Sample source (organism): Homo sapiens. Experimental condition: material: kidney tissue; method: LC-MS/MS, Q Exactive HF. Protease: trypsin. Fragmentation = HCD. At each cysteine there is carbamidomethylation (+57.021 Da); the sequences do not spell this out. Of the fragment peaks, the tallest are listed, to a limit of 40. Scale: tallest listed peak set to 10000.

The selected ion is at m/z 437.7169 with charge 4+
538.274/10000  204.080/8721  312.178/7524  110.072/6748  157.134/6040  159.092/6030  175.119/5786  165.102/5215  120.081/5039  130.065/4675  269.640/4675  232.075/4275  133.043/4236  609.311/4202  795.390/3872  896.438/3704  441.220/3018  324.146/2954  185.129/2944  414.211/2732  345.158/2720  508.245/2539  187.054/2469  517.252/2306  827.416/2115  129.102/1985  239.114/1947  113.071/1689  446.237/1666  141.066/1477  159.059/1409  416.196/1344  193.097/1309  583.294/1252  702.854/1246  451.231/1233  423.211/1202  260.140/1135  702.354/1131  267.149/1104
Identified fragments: [(175.12, "y1"), (312.18, "y2"), (441.22, "y3"), (538.27, "y4"), (269.64, "y4^2"), (609.31, "y5"), (795.39, "y6"), (896.44, "y7"), (517.25, "y8^2"), (702.35, "y11^2"), (232.08, "b2"), (345.16, "b3"), (416.20, "b4"), (423.21, "y3-18"), (508.25, "y8-18^2"), (133.04, "a1"), (204.08, "a2"), (157.13, "int. AL-28"), (185.13, "int. AL"), (239.11, "int. HT"), (324.15, "int. WH"), (110.07, "imm H"), (159.09, "imm W"), (702.85, "y11^2 iso1")]
Assignment: CALALWHTWAPEHR (99%)
Modifications: only the fixed ones
Elemental formula: C80H114N24O19S
Calculated monoisotopic mass: 1746.8413 Da
Intensity explained: 73%
Species: Homo sapiens
Order not shown by the fragments: C1-A2, L5-W6